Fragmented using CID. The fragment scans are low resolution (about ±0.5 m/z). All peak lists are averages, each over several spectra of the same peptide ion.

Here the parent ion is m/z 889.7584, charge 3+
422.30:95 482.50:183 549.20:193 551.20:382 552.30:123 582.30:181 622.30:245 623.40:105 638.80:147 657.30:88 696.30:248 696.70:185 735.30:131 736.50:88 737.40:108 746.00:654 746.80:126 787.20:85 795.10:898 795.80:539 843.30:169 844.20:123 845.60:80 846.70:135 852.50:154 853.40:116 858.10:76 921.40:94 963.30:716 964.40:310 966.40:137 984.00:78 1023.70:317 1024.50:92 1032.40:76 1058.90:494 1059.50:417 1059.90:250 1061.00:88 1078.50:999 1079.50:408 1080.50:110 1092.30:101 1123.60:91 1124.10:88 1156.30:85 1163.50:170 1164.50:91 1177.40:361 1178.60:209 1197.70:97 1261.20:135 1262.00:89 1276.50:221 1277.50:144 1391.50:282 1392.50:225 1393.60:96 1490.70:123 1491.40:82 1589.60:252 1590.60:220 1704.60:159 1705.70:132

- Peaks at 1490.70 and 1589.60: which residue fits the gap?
  The distance between the peaks is 98.90, which fits the residue mass of valine (V), 99.07.

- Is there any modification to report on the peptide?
  No modification to report.

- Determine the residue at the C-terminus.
  That is lysine (K).

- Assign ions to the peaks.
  {"y3+": 422.30, "y4+": 551.20, "y5+": 622.30, "y6+": 735.30, "y8+": 963.30, "y8++": 482.50, "y9+": 1078.50, "y10+": 1177.40, "y15++": 845.60, "b5+": 549.20, "b8+": 921.40, "b10+": 1092.30, "b11+": 1163.50, "b14+": 1490.70, "b14++": 746.00, "b15+": 1589.60, "b15++": 795.10, "b16+": 1704.60, "b19++": 1023.70, "b20++": 1058.90, "b21++": 1123.60, "b23++": 1261.20, "b12++ or y11++": 638.80, "y12++ or b13++": 696.30, "y11+ or b12+": 1276.50, "b13+ or y12+": 1391.50, "y4+ isotope": 552.30, "y5+ isotope": 623.40, "y8+ isotope": 964.40, "y9+ isotope": 1079.50, "b11+ isotope": 1164.50, "y10+ isotope": 1178.60, "b15+ isotope": 1590.60, "b16+ isotope": 1705.70}

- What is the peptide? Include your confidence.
  YTQGVDEQGNAIDVVDPMLAEFQK, confident

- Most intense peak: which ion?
  m/z 1078.50 = y9+; the last 9 residues (DPMLAEFQK), charge 1+.